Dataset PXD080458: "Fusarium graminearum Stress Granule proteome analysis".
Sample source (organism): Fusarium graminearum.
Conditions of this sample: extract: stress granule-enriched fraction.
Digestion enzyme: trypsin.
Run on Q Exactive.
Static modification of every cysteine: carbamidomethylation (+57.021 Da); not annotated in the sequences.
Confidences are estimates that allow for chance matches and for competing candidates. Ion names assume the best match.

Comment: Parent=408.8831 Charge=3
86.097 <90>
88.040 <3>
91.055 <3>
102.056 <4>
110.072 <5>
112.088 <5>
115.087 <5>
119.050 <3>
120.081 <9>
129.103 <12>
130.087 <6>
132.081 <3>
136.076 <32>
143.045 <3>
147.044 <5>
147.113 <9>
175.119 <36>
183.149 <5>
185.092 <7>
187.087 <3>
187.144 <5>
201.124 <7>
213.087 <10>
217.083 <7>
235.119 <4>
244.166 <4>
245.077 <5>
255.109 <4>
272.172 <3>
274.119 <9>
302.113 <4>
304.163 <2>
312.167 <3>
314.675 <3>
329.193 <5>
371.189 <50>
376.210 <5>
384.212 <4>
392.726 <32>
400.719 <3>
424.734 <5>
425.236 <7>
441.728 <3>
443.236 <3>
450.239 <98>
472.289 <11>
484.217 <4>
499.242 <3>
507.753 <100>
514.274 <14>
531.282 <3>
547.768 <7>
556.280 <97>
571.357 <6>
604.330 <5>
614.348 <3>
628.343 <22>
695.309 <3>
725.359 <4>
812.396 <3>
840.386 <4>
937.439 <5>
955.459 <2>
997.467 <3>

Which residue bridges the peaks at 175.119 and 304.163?
The spacing of 129.044 matches glutamate (E), whose residue mass is 129.043.

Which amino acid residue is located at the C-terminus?
Arginine [R].

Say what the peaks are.
175.12: y1 +R | 304.16: y2 +E | 628.34: y5 +PNI | 314.68: y5(2+) | 392.73: y6(2+) +R | 450.24: y7(2+) +D | 507.75: y8(2+) +D | 556.28: y9(2+) +P | 371.19: y9(3+) | 384.21: y6-NH3(2+) | 441.73: y7-NH3(2+) | 997.47: y8-NH3 | 499.24: y8-NH3(2+) | 547.77: y9-NH3(2+) | 183.15: a2 | 185.09: int. PD-CO | 213.09: int. PD | 484.22: int. PDDR | 695.31: int. PDDRPN | 86.10: immonium L/I | 88.04: immonium D | 102.06: immonium E | 112.09: immonium R-NH3

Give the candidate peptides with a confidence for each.
1) LPDDRPNIER, 0.99